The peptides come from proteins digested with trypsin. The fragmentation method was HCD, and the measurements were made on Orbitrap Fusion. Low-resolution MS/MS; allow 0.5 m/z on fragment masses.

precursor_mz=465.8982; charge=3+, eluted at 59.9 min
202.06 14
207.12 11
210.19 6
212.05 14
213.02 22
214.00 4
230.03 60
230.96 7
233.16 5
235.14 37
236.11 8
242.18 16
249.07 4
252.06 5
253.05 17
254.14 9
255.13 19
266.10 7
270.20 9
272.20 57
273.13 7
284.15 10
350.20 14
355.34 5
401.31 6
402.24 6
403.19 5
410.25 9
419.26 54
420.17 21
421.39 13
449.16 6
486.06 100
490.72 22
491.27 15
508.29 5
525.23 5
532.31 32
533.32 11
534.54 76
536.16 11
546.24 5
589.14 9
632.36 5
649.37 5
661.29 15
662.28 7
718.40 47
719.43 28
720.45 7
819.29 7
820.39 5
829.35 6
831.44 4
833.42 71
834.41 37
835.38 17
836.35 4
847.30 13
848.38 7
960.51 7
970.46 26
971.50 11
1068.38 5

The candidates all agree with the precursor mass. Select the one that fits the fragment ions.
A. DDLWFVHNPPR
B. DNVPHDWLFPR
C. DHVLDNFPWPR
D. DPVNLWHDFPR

B (DNVPHDWLFPR).

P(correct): 0.99
Peak identities: {"202.06": "a2", "210.19": "y3^2", "212.05": "b2-H2O", "213.02": "b2-NH3", "230.03": "b2", "255.13": "y2-NH3", "272.20": "y2", "401.31": "y3-H2O", "402.24": "y3-NH3", "419.26": "y3", "420.17": "y3 iso1", "486.06": "y7^2", "525.23": "y8-H2O^2", "532.31": "y4", "533.32": "y4 iso1", "534.54": "y8^2", "546.24": "b5-NH3", "661.29": "b6-NH3", "662.28": "b6-NH3 iso1", "718.40": "y5", "719.43": "y5 iso1", "833.42": "y6", "834.41": "y6 iso1", "847.30": "b7-NH3", "848.38": "b7-NH3 iso1", "970.46": "y7", "971.50": "y7 iso1"}